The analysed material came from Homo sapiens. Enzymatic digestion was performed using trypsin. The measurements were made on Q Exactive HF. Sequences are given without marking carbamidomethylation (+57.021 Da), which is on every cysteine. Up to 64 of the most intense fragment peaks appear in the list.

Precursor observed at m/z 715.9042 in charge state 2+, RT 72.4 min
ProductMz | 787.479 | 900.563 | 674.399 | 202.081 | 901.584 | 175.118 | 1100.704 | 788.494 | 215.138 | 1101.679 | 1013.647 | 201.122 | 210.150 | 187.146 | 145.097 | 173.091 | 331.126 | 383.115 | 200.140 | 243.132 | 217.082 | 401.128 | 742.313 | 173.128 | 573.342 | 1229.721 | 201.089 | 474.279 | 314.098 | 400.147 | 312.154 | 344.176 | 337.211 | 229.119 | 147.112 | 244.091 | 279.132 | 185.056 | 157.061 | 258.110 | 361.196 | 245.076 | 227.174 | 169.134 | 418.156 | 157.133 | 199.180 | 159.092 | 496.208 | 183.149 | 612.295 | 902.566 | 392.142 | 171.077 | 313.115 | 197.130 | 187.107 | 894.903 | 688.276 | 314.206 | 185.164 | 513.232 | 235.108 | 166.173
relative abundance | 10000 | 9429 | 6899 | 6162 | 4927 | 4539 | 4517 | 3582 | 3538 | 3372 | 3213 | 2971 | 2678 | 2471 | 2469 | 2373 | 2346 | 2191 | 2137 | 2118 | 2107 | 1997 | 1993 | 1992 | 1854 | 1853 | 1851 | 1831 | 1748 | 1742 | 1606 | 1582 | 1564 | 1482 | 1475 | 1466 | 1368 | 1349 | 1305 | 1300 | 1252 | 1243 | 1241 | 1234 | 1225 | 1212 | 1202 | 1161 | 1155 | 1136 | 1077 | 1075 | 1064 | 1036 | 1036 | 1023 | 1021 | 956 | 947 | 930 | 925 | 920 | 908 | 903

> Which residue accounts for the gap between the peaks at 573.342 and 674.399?
The distance between the peaks is 101.057, which fits the residue mass of threonine (T), 101.048.

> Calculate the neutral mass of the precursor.
Computed: 1429.794 Da. Method: (m/z − 1.00728) × 2.

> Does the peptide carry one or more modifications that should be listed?
No modifications to list.

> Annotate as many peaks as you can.
ion	m/z
y1	175.118
y2	361.196
y3	474.279
y4	573.342
y5	674.399
y6	787.479
y7	900.563
y8	1013.647
y10	1229.721
b2	202.081
b3	331.126
b4	418.156
y2-17	344.176
b2-17	185.056
b3-18	313.115
b3-17	314.098
b4-18	400.147
b4-17	401.128
b5-18	513.232
internal SL-28	173.128
internal IT-18	197.130
internal LL-28	199.180
internal SL	201.122
internal IT	215.138
internal ES	217.082
internal LL	227.174
internal NE	244.091
internal SLL	314.206
W immonium	159.092

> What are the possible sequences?
SNESLLITVLWR
Match confidence: confident
Next best: none

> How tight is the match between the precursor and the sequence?
Calculation gives m/z 715.9037, hence an error of +0.7 ppm.

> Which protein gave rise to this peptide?
Testis-expressed protein 54 (TEX54, A0A1B0GVG6), residues 74 to 85.